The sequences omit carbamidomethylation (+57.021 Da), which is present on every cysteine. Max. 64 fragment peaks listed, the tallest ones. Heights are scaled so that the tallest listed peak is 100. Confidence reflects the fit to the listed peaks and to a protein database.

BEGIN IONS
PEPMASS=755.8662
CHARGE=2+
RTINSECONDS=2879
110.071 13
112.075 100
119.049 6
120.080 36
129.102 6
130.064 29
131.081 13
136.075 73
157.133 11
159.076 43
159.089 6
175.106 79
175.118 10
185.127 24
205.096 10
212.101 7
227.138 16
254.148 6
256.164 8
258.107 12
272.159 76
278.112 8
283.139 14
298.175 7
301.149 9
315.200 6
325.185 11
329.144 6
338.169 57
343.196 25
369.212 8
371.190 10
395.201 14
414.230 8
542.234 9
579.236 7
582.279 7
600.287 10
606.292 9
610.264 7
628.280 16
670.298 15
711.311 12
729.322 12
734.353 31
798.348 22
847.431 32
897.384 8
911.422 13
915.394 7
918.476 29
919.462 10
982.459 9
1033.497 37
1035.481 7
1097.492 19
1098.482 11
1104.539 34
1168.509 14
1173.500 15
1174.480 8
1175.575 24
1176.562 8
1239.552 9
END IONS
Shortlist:
#1 SALAADALQQM[Oxidation]GYR 0.99
Modifications: oxidation on M11
Elemental formula: C63H103N19O22S
Mass error: -4.5 ppm
From protein: Rhodanese-like protein (NITMOv2_1688, A0A0K2GAY3)
Location: 88-101
Order taken from the database: S1-A2, G12-Y13
Ions assigned: 131.081 = a2; 136.075 = Y immonium; 159.076 = b2; 175.118 = y1; 254.148 = b3-H2O; 256.164 = int(ALA); 258.107 = int(AAD); 272.159 = b3; 315.200 = a4; 325.185 = b4-H2O; 329.144 = int(AADA); 343.196 = b4; 371.190 = int(LAAD); 395.201 = y3; 414.230 = b5; 542.234 = y4; 582.279 = b7-H2O; 600.287 = b7; 606.292 = y5-CH4SO; 670.298 = y5; 734.353 = y6-CH4SO; 798.348 = y6; 847.431 = y7-CH4SO; 911.422 = y7; 918.476 = y8-CH4SO; 982.459 = y8; 1033.497 = y9-CH4SO; 1097.492 = y9; 1104.539 = y10-CH4SO; 1168.509 = y10; 1175.575 = y11-CH4SO; 1239.552 = y11

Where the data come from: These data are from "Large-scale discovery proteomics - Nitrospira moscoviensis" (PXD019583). The sample material stems from Nitrospira moscoviensis. Sample details: run type: fraction series; strain: M-1; genome: NZ_CP011801.1; material: cells; medium: NOB mineral salts medium with nitrite; setting: membrane bioreactor, steady state; extract: soluble protein fraction, high pH reversed-phase fractionated; fraction: high pH fraction 5. Protease: trypsin. Note that the instrument was Q Exactive.